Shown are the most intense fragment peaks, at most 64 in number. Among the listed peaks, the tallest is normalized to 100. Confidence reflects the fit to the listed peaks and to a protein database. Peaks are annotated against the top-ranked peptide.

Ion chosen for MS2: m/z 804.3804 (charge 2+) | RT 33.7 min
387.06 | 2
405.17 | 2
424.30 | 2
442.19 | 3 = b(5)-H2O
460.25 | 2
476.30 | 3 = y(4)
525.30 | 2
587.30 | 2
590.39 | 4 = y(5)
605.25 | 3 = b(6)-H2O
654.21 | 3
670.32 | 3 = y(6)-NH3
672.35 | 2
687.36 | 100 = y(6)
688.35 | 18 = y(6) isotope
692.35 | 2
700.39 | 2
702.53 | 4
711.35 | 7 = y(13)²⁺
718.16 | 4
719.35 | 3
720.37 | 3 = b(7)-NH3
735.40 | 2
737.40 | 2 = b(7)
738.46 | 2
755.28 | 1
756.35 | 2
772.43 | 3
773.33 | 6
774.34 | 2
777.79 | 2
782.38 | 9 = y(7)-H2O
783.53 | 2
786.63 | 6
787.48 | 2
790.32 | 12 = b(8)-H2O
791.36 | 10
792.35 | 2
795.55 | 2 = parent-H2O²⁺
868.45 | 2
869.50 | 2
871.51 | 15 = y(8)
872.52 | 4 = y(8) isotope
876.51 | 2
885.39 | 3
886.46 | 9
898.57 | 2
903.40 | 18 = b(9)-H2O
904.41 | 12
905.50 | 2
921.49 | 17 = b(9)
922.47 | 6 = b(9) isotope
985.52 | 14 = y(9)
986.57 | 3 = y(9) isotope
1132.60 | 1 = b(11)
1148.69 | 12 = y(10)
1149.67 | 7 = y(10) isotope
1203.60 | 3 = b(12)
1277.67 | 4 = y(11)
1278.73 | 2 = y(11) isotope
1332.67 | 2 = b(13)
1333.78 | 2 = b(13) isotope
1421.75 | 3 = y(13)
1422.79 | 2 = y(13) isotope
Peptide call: SVGSEYNALPNAEEK [99%]
Theoretical neutral mass: 1606.7475 Da
Precursor error: -0.8 ppm
Intensity explained: 73%
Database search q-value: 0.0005
Stretches of unproven order: S1-V2, G3-S4, A8-L9, E14-K15

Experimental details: The sample: run type: fraction series; organism: Methanosaeta and Candidatus Velamenicoccus archaeovorus (enrichment culture); material: cells; medium: methanogenic medium with limonene as carbon source; extract: 10 000 S pellet (10kS cells); fraction: gel slice 10. Protease for the digest: trypsin. The instrument was LTQ Orbitrap Velos, and the fragmentation method was CID. Fragment m/z values are accurate only to about 0.5.